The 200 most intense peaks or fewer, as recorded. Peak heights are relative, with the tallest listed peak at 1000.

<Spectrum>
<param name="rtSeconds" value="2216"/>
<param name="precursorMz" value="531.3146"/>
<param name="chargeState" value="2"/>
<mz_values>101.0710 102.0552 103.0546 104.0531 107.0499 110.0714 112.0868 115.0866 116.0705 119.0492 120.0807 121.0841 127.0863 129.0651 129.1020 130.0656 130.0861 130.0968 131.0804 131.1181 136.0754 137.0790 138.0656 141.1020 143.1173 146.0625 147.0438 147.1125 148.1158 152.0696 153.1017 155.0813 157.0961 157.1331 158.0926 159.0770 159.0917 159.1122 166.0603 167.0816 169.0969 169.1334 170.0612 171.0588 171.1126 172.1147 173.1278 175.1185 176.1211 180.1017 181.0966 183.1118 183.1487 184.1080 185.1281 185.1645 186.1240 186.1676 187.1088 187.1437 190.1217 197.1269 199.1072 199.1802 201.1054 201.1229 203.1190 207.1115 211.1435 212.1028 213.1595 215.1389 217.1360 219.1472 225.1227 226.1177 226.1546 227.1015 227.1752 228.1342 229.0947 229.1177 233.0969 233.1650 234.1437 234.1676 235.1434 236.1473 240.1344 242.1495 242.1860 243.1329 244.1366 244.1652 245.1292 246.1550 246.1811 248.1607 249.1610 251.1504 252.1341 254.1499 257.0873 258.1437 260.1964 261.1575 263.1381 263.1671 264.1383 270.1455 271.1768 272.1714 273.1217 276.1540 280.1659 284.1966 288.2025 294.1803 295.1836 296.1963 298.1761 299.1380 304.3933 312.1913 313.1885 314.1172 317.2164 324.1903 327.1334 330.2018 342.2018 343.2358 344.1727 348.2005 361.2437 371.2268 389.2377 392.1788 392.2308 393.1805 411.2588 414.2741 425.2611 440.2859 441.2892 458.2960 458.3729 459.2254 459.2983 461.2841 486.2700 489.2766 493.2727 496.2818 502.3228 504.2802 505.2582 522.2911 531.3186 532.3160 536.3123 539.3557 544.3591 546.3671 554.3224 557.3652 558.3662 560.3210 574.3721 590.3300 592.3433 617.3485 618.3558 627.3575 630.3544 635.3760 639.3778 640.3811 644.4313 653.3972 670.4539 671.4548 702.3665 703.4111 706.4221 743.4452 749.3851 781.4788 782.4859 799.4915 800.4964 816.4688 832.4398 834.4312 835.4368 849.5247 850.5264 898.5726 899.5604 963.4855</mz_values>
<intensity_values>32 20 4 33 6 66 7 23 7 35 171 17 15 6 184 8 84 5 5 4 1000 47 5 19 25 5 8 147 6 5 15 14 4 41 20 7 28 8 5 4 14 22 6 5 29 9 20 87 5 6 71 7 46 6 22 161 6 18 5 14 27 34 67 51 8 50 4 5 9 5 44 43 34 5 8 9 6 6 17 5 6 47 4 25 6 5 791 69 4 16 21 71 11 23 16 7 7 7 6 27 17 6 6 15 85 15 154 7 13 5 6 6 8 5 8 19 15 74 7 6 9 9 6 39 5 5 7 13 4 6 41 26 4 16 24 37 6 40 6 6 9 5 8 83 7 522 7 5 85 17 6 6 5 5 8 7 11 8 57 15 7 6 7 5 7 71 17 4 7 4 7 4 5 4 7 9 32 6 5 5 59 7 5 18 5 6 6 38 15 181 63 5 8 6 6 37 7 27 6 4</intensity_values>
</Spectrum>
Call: YVELVPTIK 99%
Mods: none | Chemical formula: C51H84N10O14 | Precursor error: -2.1 ppm | Share of listed intensity explained: 72% | Bonds covered: 7 of 8 | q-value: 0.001 | Measured neutral mass: 1060.615 Da | Order taken from the database: Y1-V2
Ions assigned:
  147.1125 y1+
  260.1964 y2+
  361.2437 y3+
  458.2960 y4+
  557.3652 y5+
  670.4539 y6+
  799.4915 y7+
  263.1381 b2+
  392.1788 b3+
  129.1020 y1-H2O+
  130.0861 y1-NH3+
  242.1860 y2-H2O+
  343.2358 y3-H2O+
  440.2859 y4-H2O+
  539.3557 y5-H2O+
  781.4788 y7-H2O+
  245.1292 b2-H2O+
  235.1434 a2+
  531.3186 parent++
  169.1334 internal VP-CO
  171.1126 internal PT-CO
  181.0966 internal PT-H2O
  185.1645 internal LV-CO
  187.1437 internal TI-CO
  197.1269 internal VP
  199.1072 internal PT
  201.1229 internal VE-CO
  213.1595 internal LV
  215.1389 internal TI
  225.1227 internal EL-H2O
  229.1177 internal VE
  243.1329 internal EL
  280.1659 internal VPT-H2O
  294.1803 internal PTI-H2O
  298.1761 internal VPT
  312.1913 internal PTI
  324.1903 internal VEL-H2O
  342.2018 internal VEL
  411.2588 internal LVPT
  102.0552 imm(E)
  136.0754 imm(Y)
  137.0790 imm(Y) M+1
  148.1158 y1+ M+1
  172.1147 internal PT-CO M+1
  186.1676 internal LV-CO M+1
  236.1473 a2+ M+1
  244.1366 internal EL M+1
  295.1836 internal PTI-H2O M+1
  393.1805 b3+ M+1
  441.2892 y4-H2O+ M+1
  459.2983 y4+ M+1
  558.3662 y5+ M+1
  671.4548 y6+ M+1
  782.4859 y7-H2O+ M+1
  800.4964 y7+ M+1

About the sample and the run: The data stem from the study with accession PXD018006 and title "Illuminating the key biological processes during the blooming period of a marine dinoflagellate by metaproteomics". Species sampled: Prorocentrum donghaiense. Enzymatic digestion was performed using trypsin. Setup: Q Exactive HF, HCD.